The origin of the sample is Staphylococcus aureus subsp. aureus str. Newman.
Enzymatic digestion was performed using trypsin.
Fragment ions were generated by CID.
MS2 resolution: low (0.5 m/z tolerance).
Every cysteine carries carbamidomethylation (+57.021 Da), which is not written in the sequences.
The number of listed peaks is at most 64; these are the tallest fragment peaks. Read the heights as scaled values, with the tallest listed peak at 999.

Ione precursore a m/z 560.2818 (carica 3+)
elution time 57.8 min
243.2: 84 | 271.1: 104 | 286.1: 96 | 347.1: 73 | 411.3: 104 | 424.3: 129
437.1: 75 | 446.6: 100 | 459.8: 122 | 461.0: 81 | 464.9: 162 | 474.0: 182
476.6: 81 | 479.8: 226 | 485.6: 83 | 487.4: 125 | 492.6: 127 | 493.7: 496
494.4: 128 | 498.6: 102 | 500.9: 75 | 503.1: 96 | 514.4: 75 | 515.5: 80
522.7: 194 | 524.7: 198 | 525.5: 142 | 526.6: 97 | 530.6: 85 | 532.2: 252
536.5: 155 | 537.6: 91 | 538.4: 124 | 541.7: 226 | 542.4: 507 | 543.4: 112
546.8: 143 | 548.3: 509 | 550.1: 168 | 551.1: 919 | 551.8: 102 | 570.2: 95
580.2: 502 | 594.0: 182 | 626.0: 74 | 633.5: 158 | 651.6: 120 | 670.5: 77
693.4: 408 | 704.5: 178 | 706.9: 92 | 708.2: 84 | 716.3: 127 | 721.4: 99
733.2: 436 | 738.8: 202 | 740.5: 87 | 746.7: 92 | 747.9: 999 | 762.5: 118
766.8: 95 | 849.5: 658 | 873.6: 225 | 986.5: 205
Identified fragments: y6++ = 347.1; b8++ = 437.1; b9++ = 493.7; y9++ = 532.2; y5+ = 580.2; b11++ = 594.0; b12++ = 651.6; y6+ = 693.4; y12++ = 704.5; y13++ = 747.9; b14++ = 766.8; b9+ = 986.5
Interpretation: ALSSEQKEILSDACK [99%]
PTMs: only the fixed ones | Molecular formula: C69H119N19O27S | Error: -0.5 ppm | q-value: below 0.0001 | Protein match: Ribitol-5-phosphate cytidylyltransferase 2 (tarI2, P65176) | Location: 183-197 | Measured neutral mass: 1677.824 Da